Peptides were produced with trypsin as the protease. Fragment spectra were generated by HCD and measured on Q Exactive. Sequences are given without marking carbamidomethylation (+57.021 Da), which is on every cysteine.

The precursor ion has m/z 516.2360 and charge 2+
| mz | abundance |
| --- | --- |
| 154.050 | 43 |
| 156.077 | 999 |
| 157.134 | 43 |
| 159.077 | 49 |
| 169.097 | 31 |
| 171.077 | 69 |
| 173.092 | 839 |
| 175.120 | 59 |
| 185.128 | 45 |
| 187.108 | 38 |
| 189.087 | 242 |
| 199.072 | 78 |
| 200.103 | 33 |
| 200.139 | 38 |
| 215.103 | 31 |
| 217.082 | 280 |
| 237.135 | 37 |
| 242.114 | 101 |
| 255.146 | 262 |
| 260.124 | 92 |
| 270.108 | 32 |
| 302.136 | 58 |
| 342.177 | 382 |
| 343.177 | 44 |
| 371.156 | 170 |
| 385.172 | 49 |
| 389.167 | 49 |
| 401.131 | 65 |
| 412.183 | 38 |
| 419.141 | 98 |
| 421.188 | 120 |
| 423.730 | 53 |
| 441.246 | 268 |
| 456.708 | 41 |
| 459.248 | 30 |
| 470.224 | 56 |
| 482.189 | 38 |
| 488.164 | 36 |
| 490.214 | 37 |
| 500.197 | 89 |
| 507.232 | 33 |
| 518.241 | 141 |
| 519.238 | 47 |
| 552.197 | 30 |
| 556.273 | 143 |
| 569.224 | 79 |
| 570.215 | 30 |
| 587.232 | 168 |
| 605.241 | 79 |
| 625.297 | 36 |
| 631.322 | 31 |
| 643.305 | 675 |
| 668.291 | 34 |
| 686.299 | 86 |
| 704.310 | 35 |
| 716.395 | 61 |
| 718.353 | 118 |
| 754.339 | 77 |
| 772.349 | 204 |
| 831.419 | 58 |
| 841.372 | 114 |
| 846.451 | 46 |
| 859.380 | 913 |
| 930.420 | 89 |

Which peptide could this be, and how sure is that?
TASESDVSVH (prob. 99%)

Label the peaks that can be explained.
y1 = 156.08, internal AS = 159.08, internal VS-H2O = 169.10, b2 = 173.09, internal VS = 187.11, internal SE-CO = 189.09, internal SE-H2O = 199.07, internal DV = 215.10, internal SE = 217.08, y2-H2O = 237.14, b3-H2O = 242.11, y2 = 255.15, b3 = 260.12, internal SDV = 302.14, y3 = 342.18, b4-H2O = 371.16, b4 = 389.17, internal SESD = 419.14, y8-H2O++ = 421.19, y4 = 441.25, y9-H2O++ = 456.71, p-H2O++ = 507.23, y5 = 556.27, y6-H2O = 625.30, y6 = 643.31, y7-H2O = 754.34, y7 = 772.35, y8-H2O = 841.37, y8 = 859.38, y9 = 930.42

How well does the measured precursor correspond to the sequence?
Taking 516.2356 as the calculated m/z, the error equals +0.7 ppm.

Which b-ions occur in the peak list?
b2, b3 and b4.

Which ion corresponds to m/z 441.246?
Ion: y4. m/z: 441.246. Corresponds to the last 4 residues (VSVH), charge 1+.

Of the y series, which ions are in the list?
y1, y2, y3, y4, y5, y6, y7, y8 and y9.